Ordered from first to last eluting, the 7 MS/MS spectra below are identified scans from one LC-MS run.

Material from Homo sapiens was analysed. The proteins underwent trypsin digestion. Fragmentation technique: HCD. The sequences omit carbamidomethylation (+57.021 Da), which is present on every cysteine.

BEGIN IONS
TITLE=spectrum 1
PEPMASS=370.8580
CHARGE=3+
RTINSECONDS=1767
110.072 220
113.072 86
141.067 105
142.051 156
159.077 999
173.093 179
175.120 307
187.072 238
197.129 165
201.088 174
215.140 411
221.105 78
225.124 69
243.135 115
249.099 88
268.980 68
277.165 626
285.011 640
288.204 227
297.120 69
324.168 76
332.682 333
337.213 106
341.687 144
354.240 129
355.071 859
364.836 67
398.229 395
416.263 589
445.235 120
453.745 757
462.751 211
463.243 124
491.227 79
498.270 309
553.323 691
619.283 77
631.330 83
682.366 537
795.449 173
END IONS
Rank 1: N[Deamidated]AELEHQLR
Posterior probability: 0.99
Molecular formula: C46H75N15O17
Matched intensity: 71%
Backbone bonds with an ion: 8 of 8
Species: Homo sapiens
What each peak is: 159.077 a2, 453.745 y7-H2O++, 553.323 y4, 277.165 y4++, 416.263 y3, 682.366 y5, 215.140 int EL-CO, 398.229 y6++, 332.682 y5-H2O++, 498.270 y8++, 175.120 y1, 187.072 b2, 288.204 y2, 110.072 imm H, 462.751 y7++, 173.093 int AE-CO, 201.088 int AE, 795.449 y6, 341.687 y5++, 243.135 int EL, 225.124 int EL-H2O

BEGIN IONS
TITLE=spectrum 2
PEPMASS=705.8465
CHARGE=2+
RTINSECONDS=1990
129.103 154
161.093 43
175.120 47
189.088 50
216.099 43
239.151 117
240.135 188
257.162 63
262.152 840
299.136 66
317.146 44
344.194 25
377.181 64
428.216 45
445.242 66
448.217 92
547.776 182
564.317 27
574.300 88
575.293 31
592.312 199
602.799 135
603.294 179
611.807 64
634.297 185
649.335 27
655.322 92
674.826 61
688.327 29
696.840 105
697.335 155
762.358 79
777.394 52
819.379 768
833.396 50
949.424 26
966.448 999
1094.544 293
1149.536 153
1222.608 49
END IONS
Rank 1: TSQKFGQWADSR
Posterior probability: 0.99
Molecular formula: C61H91N19O20
Matched intensity: 89%
Backbone bonds with an ion: 11 of 11
What each peak is: 966.448 y8, 262.152 y2, 819.379 y7, 1094.544 y9, 592.312 b5, 634.297 y5, 547.776 y9++, 603.294 y10-NH3++, 697.335 p-NH3++, 1149.536 b10, 602.799 y10-H2O++, 696.840 p-H2O++, 448.217 y4, 655.322 y11++, 574.300 b5-H2O, 762.358 y6, 299.136 b3-H2O, 445.242 b4, 377.181 y3, 611.807 y10++, 257.162 int QK, 777.394 b7, 189.088 b2, 1222.608 y10, 175.120 y1, 428.216 b4-NH3, 317.146 b3, 216.099 int SQ, 161.093 a2, 649.335 b6, 564.317 a5, 949.424 y8-NH3, 344.194 int SQK

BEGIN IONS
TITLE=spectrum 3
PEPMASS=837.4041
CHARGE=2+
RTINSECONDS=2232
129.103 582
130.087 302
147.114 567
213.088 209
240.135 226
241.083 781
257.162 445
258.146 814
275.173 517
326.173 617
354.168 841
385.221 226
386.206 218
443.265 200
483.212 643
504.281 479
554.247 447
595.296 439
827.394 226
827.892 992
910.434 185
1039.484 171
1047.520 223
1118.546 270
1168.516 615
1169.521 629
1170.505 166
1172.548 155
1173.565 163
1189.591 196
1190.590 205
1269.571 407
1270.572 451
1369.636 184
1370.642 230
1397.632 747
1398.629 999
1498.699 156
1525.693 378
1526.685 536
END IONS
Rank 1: [Acetyl]-EALEAAEREETQQK
Posterior probability: 0.90
Molecular formula: C68H112N20O29
Matched intensity: 33%
Backbone bonds with an ion: 6 of 13
Species: Homo sapiens
What each peak is: 258.146 y2-NH3, 129.103 y1-H2O, 147.114 y1, 275.173 y2, 504.281 y4, 257.162 y2-H2O, 595.296 y10++, 130.087 y1-NH3, 1118.546 y9, 385.221 y3-H2O, 1047.520 y8, 386.206 y3-NH3, 1190.590 y10 iso1, 1189.591 y10, 1172.548 y10-NH3

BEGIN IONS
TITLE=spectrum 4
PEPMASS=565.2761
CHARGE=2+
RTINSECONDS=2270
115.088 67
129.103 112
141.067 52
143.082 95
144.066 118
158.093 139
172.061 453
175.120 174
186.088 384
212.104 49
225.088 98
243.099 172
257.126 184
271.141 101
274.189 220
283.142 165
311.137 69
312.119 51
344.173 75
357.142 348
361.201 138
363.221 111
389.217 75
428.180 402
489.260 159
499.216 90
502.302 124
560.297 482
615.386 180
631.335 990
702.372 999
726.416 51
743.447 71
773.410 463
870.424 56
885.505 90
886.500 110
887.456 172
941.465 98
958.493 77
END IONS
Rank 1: [Acetyl]-EANAAAAQWR
Posterior probability: 0.99
Molecular formula: C48H72N16O16
Matched intensity: 81%
Backbone bonds with an ion: 9 of 9
Species: Homo sapiens
What each peak is: 702.372 y6, 631.335 y5, 560.297 y4, 773.410 y7, 172.061 b1, 428.180 b4, 186.088 int AN, 357.142 b3, 257.126 int ANA, 175.120 y1, 887.456 y8, 243.099 b2, 489.260 y3, 158.093 y1-NH3, 361.201 y2, 144.066 a1, 271.141 int AAQ, 941.465 y9-NH3, 225.088 b2-H2O, 143.082 int AA, 499.216 b5, 958.493 y9, 344.173 y2-NH3, 115.088 int AA-CO, 870.424 y8-NH3

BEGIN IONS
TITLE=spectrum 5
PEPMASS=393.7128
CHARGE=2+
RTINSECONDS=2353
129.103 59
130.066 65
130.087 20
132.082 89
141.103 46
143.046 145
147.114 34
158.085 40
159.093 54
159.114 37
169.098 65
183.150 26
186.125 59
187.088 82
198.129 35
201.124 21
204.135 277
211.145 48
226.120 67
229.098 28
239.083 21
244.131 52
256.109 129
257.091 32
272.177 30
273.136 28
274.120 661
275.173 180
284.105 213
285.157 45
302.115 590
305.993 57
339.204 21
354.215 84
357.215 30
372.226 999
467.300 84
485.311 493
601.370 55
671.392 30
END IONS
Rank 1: N[Deamidated]WIPAGK
Posterior probability: 0.99
Molecular formula: C37H55N9O10
Matched intensity: 78%
Backbone bonds with an ion: 6 of 6
Species: Homo sapiens
What each peak is: 372.226 y4, 274.120 a2, 302.115 b2, 485.311 y5, 204.135 y2, 284.105 b2-H2O, 275.173 y3, 354.215 y4-H2O, 226.120 int PAG, 169.098 int PA, 129.103 y1-H2O, 186.125 y2-H2O, 159.093 imm W, 211.145 int IP, 141.103 int PA-CO, 147.114 y1, 671.392 y6, 183.150 int IP-CO, 339.204 int IPAG, 130.087 y1-NH3

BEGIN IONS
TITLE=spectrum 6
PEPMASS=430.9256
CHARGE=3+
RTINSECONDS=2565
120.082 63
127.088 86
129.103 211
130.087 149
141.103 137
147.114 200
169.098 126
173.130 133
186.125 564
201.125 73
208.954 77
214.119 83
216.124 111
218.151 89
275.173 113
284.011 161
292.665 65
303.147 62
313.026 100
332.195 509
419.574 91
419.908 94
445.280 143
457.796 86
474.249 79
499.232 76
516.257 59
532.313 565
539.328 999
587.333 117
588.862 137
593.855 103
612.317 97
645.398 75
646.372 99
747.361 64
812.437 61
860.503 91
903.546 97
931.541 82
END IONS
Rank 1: NVYRIISIGGAK
Posterior probability: 0.99
Molecular formula: C58H99N17O16
Matched intensity: 66%
Backbone bonds with an ion: 10 of 11
Species: Homo sapiens
What each peak is: 539.328 y10++, 532.313 y6, 186.125 a2, 332.195 y4, 129.103 y1-H2O, 147.114 y1, 130.087 y1-NH3, 445.280 y5, 588.862 y11++, 275.173 y3, 646.372 b5, 218.151 y2, 457.796 y9++, 214.119 b2, 645.398 y7, 201.125 y2-NH3, 516.257 b4-NH3

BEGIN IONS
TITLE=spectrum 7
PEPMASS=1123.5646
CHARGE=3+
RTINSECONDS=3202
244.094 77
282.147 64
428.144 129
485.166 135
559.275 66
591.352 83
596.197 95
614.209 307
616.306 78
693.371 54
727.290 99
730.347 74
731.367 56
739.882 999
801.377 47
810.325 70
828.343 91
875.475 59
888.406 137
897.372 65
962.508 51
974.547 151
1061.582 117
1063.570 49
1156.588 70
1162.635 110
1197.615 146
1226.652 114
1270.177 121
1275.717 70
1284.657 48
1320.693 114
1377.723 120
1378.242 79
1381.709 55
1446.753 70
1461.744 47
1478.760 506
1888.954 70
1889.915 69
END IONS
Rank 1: [Acetyl]-SQDGGELTSPALGLASHQVPPSPLVSANGPGEEK
Posterior probability: 0.90
Molecular formula: C144H230N40O53
Matched intensity: 57%
Backbone bonds with an ion: 12 of 33
Species: Homo sapiens
What each peak is: 739.882 y15++, 1478.760 y15, 1197.615 y12, 888.406 y9, 1270.177 y26++, 1320.693 y27++, 1226.652 y25++, 591.352 int PPSPLV, 616.306 y6, 244.094 int QD, 730.347 y7, 559.275 y5, 282.147 int PPS, 731.367 y15-NH3++, 1381.709 y14, 1284.657 y13, 801.377 y8, 1461.744 y15-NH3